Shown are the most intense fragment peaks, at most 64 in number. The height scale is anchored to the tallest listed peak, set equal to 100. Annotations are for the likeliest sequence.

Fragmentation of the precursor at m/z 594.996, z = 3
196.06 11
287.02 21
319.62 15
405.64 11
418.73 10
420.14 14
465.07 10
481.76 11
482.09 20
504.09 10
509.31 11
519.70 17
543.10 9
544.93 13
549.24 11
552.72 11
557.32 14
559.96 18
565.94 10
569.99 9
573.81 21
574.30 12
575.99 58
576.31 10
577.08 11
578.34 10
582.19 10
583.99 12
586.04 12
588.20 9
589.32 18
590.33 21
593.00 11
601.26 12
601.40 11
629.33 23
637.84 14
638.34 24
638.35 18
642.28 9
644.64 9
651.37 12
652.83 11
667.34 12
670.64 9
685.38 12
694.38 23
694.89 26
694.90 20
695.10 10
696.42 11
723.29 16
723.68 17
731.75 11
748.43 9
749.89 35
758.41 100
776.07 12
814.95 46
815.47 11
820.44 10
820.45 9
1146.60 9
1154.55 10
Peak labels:
y10	1146.60
y10^2	573.81
y11^2 +Q	637.84
y12^2 +L	694.38
y13^2 +Q	758.41
y14^2 +I	814.95
y15^3 +P	575.99
b5	509.31
y11-NH3^2	629.33
y13-NH3^2	749.89
p-NH3^3	589.32
y12^2+i	694.89
Rank 1: GPIQLQSPSKEKRSLD 90%
Formula: C76H131N23O26
Calculated monoisotopic mass: 1781.9636 Da
Bonds covered: 6 of 15
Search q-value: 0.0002
Observed mass: 1781.966 Da
Residues whose order the peaks leave open: S7-D16

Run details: Sample: Mus musculus. Recorded for this sample: material: pancreas; extract: endogenous peptide extract. The peptides under study were measured in the absence of a protease digestion step. Mass spectrometer used: timsTOF HT.